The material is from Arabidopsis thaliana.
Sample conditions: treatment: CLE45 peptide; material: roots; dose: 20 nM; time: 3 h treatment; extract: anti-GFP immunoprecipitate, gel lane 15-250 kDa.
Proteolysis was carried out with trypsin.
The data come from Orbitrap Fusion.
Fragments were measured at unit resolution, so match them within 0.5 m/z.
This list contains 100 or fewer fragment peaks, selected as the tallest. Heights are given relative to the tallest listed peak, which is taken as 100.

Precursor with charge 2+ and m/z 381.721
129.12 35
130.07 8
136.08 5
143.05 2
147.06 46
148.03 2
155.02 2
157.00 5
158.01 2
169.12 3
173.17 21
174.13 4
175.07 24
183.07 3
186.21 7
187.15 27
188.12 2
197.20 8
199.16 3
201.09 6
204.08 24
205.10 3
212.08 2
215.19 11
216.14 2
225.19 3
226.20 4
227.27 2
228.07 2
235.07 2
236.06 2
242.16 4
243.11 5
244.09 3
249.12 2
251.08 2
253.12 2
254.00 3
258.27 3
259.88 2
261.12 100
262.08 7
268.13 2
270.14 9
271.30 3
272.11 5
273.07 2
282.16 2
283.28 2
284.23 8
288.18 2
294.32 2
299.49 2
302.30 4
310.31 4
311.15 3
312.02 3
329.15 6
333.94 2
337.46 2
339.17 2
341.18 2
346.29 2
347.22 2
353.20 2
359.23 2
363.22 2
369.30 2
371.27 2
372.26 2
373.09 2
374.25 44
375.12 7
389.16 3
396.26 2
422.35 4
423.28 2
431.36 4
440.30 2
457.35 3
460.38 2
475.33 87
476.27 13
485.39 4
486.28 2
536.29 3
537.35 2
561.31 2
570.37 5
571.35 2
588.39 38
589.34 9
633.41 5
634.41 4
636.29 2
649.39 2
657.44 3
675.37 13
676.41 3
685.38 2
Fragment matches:
| m/z | ion |
|---|---|
| 129.12 | y(1)-H2O |
| 147.06 | y(1) or a(2) |
| 157.00 | b(2)-H2O |
| 175.07 | b(2) |
| 187.15 | y(2)-NH3 |
| 204.08 | y(2) |
| 243.11 | y(3)-H2O |
| 261.12 | y(3) |
| 270.14 | b(3)-H2O |
| 288.18 | b(3) |
| 371.27 | b(4)-H2O |
| 374.25 | y(4) |
| 375.12 | y(4) 13C |
| 389.16 | b(4) |
| 475.33 | y(5) |
| 476.27 | y(5) 13C |
| 570.37 | y(6)-H2O |
| 588.39 | y(6) |
| 589.34 | y(6) 13C |
| 675.37 | y(7) |
| 676.41 | y(7) 13C |
Assignment: SSITLGGK - very strong, 99%
Formula: C32H59N9O12
Share of listed intensity explained: 66%
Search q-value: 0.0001
Neutral mass: 761.427 Da